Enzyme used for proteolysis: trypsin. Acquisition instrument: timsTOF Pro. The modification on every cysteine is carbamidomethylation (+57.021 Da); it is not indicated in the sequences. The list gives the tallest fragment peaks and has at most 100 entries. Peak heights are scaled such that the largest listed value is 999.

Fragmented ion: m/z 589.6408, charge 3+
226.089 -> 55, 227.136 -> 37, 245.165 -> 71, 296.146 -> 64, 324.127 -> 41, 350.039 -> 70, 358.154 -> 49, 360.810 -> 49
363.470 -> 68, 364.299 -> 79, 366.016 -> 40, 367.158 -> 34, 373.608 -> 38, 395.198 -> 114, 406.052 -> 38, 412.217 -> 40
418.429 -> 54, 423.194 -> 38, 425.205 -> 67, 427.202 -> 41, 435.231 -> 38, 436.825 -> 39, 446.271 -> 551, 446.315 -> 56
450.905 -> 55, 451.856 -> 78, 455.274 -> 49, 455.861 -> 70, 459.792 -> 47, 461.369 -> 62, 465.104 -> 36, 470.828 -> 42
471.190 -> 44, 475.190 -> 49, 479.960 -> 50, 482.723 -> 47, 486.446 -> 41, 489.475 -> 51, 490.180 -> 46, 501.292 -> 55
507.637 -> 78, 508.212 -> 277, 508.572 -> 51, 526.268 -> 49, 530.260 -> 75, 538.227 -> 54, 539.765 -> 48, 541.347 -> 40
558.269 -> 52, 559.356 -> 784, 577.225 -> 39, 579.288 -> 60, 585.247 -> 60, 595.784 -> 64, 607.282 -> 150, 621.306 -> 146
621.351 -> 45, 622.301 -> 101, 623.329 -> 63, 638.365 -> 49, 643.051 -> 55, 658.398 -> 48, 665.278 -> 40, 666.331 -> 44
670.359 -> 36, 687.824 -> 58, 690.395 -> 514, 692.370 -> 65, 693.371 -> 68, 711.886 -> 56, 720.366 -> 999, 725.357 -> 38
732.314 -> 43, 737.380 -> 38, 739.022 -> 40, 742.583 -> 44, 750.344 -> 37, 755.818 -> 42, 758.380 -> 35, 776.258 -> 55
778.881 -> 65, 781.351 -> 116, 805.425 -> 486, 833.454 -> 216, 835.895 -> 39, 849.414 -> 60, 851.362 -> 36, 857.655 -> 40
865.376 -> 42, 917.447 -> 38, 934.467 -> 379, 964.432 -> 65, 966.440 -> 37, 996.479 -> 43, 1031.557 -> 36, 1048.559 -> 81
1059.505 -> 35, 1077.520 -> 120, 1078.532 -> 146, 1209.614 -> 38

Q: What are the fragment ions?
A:
435.231 → b4
446.271 → y4
508.212 → int. PSHGE
530.260 → b10-18(2+)
541.347 → y5-18
559.356 → y5
595.784 → b11-18(2+)
607.282 → int. PSHGEV
621.306 → b6
690.395 → y6
692.370 → a7
720.366 → b7
778.881 → y14(2+)
805.425 → y7
833.454 → b8
917.447 → y8-17
934.467 → y8
1059.505 → b10-18
1077.520 → b10
1078.532 → b10+i

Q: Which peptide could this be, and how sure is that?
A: {"IPSHGEVIEDMLSALR": "99%"}

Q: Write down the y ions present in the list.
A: y4, y5, y6, y7, y8 and y14.